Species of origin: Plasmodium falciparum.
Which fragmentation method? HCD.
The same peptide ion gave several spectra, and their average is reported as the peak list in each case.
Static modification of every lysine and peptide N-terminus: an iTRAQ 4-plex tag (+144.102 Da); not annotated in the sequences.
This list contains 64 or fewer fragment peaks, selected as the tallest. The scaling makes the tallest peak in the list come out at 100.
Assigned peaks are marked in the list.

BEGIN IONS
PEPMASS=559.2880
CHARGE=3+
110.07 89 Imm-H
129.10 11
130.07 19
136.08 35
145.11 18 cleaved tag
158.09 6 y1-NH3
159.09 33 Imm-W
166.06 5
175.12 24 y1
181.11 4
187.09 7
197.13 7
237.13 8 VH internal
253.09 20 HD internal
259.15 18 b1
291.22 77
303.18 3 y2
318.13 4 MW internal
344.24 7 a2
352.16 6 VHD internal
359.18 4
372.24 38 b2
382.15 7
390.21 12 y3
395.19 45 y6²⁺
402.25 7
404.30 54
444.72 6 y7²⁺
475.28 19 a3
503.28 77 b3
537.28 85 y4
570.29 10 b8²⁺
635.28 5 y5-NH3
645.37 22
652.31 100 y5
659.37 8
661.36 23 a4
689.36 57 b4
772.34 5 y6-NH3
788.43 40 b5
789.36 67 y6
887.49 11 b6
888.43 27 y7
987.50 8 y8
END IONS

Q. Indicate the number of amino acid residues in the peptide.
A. 12 residues in total.

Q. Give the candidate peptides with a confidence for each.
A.
- NLMWVVHDFSQR: almost certain

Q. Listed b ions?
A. b1, b2, b3, b4, b5, b6 and b8.

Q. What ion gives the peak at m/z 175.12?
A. The peak at m/z 175.12 is y1: the last residue (R), charge 1+.

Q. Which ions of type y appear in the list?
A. y1, y2, y3, y4, y5, y6, y7 and y8.